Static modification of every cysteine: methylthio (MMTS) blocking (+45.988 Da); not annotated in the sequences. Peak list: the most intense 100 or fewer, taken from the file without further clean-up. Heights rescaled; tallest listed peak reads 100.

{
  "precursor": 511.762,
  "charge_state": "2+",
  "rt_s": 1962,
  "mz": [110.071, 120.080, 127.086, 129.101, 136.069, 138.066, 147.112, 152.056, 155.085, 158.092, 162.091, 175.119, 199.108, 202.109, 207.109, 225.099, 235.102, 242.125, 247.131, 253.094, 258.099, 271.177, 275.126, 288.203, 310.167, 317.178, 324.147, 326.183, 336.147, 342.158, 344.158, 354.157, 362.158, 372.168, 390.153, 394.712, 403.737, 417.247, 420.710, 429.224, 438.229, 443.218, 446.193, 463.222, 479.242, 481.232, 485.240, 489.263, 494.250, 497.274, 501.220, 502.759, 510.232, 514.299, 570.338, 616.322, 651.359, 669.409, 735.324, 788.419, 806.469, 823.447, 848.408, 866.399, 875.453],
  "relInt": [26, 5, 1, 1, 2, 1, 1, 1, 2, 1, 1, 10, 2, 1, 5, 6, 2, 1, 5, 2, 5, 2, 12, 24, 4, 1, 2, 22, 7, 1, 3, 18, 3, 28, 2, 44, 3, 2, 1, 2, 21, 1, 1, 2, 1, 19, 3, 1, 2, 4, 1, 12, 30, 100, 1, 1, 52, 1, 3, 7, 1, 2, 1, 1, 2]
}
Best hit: FSHHPELR (prob. 99%)
Formula: C46H67N15O12; Theoretical neutral mass: 1021.5094 Da; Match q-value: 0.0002; Measured neutral mass: 1021.509 Da
Ion assignments: 110.071 Imm-H | 120.080 Imm-F | 158.092 y(1)-NH3 | 175.119 y(1) | 225.099 internal SH | 247.131 internal HH-CO | 271.177 y(2)-NH3 | 275.126 internal HH | 288.203 y(2) | 317.178 y(5)-H2O++ | 326.183 y(5)++ | 354.157 b(3)-H2O | 362.158 internal SHH | 372.168 b(3) | 394.712 y(6)++ | 417.247 y(3) | 429.224 y(7)-H2O++ | 438.229 y(7)++ | 497.274 y(4)-NH3 | 501.220 internal HHPE | 502.759 parent-H2O++ | 514.299 y(4) | 651.359 y(5) | 735.324 b(6) | 788.419 y(6) | 848.408 b(7) | 875.453 y(7)

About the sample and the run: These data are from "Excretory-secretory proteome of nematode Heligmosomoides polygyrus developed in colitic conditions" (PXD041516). Species sampled: Heligmosomoides polygyrus bakeri. Experimental condition: material: excretory-secretory products; time: L4 stage (6 days post infection). The digest was prepared with trypsin. Instrument for these spectra: LTQ Orbitrap Elite.